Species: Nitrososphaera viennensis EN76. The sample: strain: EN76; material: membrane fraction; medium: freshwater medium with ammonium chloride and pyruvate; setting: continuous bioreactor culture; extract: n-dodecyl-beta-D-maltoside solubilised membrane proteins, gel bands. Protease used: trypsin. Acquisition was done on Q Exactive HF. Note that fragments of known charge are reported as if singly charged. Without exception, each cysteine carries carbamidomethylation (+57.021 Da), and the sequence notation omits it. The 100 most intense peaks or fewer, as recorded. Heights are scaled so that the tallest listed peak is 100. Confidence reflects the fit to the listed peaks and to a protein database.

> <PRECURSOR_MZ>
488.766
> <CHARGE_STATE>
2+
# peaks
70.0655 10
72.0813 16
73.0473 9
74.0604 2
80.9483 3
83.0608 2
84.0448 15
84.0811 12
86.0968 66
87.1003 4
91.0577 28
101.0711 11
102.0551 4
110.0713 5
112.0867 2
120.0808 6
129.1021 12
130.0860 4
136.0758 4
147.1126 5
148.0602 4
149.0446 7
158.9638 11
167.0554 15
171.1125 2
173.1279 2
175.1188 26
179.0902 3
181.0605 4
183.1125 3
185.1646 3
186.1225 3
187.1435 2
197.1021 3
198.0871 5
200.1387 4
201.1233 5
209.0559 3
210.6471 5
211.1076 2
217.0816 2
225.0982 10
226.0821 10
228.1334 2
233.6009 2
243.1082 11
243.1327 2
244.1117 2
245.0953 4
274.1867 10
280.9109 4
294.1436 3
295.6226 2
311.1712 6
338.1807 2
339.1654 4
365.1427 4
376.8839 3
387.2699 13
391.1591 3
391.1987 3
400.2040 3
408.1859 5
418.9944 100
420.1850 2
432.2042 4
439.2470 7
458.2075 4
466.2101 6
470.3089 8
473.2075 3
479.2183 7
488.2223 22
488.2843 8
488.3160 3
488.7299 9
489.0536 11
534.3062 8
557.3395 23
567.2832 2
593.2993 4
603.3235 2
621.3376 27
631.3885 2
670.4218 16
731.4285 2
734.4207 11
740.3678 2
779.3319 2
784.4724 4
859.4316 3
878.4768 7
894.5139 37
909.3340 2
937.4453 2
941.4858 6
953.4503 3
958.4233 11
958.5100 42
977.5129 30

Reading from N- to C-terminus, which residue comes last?
Arginine (R)

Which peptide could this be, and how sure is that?
- QNLSM(+15.99)IVR [almost certain]

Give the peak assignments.
86.10 -> immonium L/I, 621.34 -> y5, 175.12 -> y1, 557.34 -> y5-CH4SO, 670.42 -> y6-CH4SO, 72.08 -> immonium V, 84.04 -> immonium Q-NH3, 387.27 -> y3, 734.42 -> y6, 101.07 -> a1, 243.11 -> b2, 274.19 -> y2, 225.10 -> b2-H2O, 226.08 -> b2-NH3, 470.31 -> y4-CH4SO, 534.31 -> y4, 311.17 -> y5 2+, 339.17 -> b3-NH3, 87.10 -> immonium L/I isotope, 244.11 -> b2 isotope, 112.09 -> immonium R-NH3, 603.32 -> y5-H2O, 338.18 -> b3-H2O

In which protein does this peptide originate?
Probable cobalamin biosynthesis protein CobD (cobD, A0A060HT85), residues 124 to 131.

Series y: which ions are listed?
y1, y2, y3, y4, y5 and y6.